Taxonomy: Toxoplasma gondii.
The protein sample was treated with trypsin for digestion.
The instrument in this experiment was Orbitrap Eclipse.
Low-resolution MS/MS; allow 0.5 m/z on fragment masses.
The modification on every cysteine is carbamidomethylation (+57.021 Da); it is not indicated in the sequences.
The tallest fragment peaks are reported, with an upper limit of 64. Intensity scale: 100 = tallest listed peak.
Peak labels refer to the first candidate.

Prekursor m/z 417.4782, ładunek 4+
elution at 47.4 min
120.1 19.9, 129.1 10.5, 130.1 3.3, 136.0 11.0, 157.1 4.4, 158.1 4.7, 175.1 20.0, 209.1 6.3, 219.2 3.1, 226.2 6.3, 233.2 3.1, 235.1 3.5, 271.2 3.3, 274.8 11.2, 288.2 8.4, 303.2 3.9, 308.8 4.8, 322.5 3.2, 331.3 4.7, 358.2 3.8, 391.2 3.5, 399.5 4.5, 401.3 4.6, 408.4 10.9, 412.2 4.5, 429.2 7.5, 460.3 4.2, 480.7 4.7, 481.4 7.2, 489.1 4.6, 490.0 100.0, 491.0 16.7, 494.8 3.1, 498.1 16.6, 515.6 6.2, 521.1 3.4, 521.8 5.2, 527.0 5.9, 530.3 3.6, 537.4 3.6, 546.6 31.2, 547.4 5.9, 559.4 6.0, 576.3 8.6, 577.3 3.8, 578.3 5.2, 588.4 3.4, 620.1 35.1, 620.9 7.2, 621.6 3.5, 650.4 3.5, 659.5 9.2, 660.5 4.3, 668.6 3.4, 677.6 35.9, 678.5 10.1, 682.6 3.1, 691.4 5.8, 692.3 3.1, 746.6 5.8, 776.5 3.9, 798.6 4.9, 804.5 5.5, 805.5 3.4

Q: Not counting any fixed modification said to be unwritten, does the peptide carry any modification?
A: Nope.

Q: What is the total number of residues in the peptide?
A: Peptide length = 13 residues.

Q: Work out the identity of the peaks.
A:
y1	175.1
y2	288.2
y3	401.3
y4	530.3
y5	659.5
y6^2	408.4
y7^2	490.0
y8^2	546.6
y9^2	620.1
y10^2	677.6
b4	429.2
b5	576.3
y1-18	157.1
y2-17	271.2
b4-17	412.2
imm(F)	120.1
imm(Y)	136.0
b5 13C	577.3
y5 13C	660.5

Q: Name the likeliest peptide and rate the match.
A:
  ANKDFLYREELLR [firm, 99%]

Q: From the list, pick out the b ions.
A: b4 and b5.

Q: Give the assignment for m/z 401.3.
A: m/z 401.3, ion y3, the last 3 residues (LLR), charge 1+.

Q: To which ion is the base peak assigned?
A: Ion: y7^2. m/z: 490.0. Corresponds to the last 7 residues (YREELLR), charge 2+.

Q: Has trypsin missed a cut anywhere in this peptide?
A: Total missed: 2 (after K3 and R8).